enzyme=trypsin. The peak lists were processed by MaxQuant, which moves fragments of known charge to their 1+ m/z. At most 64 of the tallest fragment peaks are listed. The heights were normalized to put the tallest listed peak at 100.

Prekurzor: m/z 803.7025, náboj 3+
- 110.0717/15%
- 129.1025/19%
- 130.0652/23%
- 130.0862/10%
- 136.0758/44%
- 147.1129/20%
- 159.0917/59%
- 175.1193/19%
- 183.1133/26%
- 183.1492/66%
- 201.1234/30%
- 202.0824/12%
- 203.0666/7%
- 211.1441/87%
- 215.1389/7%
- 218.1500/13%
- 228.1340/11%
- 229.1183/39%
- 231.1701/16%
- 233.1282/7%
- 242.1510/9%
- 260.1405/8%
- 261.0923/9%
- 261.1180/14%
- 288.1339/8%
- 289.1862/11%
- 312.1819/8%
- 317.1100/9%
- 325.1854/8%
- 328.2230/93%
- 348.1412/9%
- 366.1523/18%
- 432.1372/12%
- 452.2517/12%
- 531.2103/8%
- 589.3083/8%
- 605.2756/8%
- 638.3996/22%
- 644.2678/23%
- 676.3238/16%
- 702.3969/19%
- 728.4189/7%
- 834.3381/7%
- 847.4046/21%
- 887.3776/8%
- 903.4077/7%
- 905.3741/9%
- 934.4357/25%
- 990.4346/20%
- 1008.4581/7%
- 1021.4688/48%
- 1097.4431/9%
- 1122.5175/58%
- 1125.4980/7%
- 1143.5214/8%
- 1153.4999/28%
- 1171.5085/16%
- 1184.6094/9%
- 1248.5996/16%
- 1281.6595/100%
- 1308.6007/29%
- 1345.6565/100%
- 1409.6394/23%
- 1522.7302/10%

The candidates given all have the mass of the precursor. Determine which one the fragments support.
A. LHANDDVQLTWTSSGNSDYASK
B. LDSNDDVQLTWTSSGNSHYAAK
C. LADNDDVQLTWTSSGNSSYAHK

LDSNDDVQLTWTSSGNSHYAAK, candidate B. How many b and y ions does each candidate match? 1 for A, 14 for B and 1 for C.

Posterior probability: 99%
Marked peaks:
110.0717	Imm-H
129.1025	y1-H2O
130.0862	y1-NH3
136.0758	Imm-Y
147.1129	y1
159.0917	Imm-W
201.1234	a2
218.1500	y2
229.1183	b2
289.1862	y3
317.1100	internal-DSN
432.1372	internal-DSND
452.2517	y4
589.3083	y5
847.4046	y8
887.3776	b8
934.4357	y9
1021.4688	y10
1122.5175	y11
1308.6007	y12
1409.6394	y13
1522.7302	y14